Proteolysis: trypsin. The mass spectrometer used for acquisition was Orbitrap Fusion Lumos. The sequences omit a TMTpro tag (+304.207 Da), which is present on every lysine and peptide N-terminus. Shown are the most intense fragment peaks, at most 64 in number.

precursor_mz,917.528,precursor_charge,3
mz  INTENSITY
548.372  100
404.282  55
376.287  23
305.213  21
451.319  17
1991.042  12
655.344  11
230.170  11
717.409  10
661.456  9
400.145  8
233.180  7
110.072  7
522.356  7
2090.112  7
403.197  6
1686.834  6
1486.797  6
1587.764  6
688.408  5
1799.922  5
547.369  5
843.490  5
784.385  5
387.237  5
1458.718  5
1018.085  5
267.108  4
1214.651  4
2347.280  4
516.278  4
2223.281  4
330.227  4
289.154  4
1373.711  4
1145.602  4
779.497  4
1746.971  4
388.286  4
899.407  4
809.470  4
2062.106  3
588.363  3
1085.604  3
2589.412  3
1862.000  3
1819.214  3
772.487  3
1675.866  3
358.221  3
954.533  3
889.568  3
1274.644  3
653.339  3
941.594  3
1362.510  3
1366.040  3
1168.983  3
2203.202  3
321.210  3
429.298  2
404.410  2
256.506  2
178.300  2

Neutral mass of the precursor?
2749.562 Da = 3 × (m/z − 1.00728).

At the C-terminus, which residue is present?
K (lysine).

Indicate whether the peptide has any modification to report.
Yes. To report: deamidation on N11.

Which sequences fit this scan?
VPSEPKELEEN(deam)EVIPK - 99%

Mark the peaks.
451.319 (y1) | 548.372 (y2) | 661.456 (y3) | 889.568 (y5) | 2347.280 (y15) | 404.282 (b1) | 588.363 (b3) | 717.409 (b4) | 688.408 (b7^2+) | 809.470 (b9^2+) | 1746.971 (b10) | 1862.000 (b11) | 1991.042 (b12) | 2090.112 (b13) | 2203.202 (b14) | 1486.797 (y10-H2O) | 376.287 (a1) | 2062.106 (a13) | 772.487 (PKEL internal) | 843.490 (PSEPK internal) | 305.213 (tag ion)

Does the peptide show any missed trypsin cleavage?
Uncut after K6; total 1.

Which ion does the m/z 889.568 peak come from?
It is y5 at m/z 889.568: the last 5 residues (EVIPK), charge 1+.

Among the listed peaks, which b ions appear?
b1, b3, b4, b7, b9, b10, b11, b12, b13 and b14.

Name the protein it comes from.
Syndecan-4 (Sdc4, O35988), residues 100 to 115.